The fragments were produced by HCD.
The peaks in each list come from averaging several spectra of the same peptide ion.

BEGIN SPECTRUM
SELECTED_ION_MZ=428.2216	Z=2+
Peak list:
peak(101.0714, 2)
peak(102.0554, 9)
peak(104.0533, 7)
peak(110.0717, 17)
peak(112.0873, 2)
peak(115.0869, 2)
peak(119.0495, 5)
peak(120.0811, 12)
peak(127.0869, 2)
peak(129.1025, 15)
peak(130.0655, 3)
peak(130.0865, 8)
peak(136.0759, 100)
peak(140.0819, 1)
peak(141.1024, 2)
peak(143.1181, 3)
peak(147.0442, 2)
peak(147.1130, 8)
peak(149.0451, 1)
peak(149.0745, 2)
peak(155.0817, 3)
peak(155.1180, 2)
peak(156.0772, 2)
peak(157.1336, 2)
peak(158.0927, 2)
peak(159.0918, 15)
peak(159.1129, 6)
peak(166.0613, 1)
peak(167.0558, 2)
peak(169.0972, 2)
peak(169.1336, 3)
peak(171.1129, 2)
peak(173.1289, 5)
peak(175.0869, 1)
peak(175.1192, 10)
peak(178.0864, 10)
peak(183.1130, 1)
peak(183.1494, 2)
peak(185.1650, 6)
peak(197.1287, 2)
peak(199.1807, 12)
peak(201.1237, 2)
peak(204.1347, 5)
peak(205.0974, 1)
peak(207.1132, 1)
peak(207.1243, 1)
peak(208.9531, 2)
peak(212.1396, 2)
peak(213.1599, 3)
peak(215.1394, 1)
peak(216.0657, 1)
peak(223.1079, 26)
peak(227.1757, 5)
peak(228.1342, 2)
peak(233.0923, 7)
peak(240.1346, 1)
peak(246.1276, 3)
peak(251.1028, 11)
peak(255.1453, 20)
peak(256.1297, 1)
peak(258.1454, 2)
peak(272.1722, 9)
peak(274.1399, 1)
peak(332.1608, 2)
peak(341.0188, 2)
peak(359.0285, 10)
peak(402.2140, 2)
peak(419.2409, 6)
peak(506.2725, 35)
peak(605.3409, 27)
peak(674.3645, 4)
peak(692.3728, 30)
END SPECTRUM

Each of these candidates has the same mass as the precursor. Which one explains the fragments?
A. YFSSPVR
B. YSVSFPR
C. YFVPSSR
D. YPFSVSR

B, that is, YSVSFPR.

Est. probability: 0.99
Fragment ions: 175.1192 [y1], 272.1722 [y2], 419.2409 [y3], 506.2725 [y4], 605.3409 [y5], 692.3728 [y6], 251.1028 [b2], 158.0927 [y1-NH3], 255.1453 [y2-NH3], 402.2140 [y3-NH3], 674.3645 [y6-H2O], 233.0923 [b2-H2O], 332.1608 [b3-H2O], 223.1079 [a2], 256.1297 [SVS-H2O internal], 274.1399 [SVS internal], 112.0873 [R-NH3 immonium], 120.0811 [F immonium], 136.0759 [Y immonium]